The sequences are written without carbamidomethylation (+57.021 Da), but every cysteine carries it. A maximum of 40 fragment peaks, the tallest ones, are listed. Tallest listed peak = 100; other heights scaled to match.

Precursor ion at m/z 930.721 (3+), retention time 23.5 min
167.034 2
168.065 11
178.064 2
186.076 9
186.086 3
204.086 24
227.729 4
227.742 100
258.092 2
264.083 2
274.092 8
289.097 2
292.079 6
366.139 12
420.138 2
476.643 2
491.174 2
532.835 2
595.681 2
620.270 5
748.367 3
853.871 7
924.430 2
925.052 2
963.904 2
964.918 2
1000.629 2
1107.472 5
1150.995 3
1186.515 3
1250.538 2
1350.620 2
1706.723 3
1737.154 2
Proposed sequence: MCQASGTQGYPCEGTGEEVKPCSEK
How sure: very likely
Molecular formula: C111H176N32O44S4; Cleavages seen: 7 of 24; Order not fixed by the main ion series: M1-C2, S5-Q8, G9-Y10, P11-V19, P21-K25
Peak annotations: a2 at 264.083; b2 at 292.079; b3 at 420.138; b4 at 491.174; y5 at 620.270; y6 at 748.367; y15(2+) at 853.871; parent-17(3+) at 925.052; y17(2+) at 963.904; y15 at 1706.723

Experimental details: enzyme=trypsin. For these spectra the fragmentation method was HCD.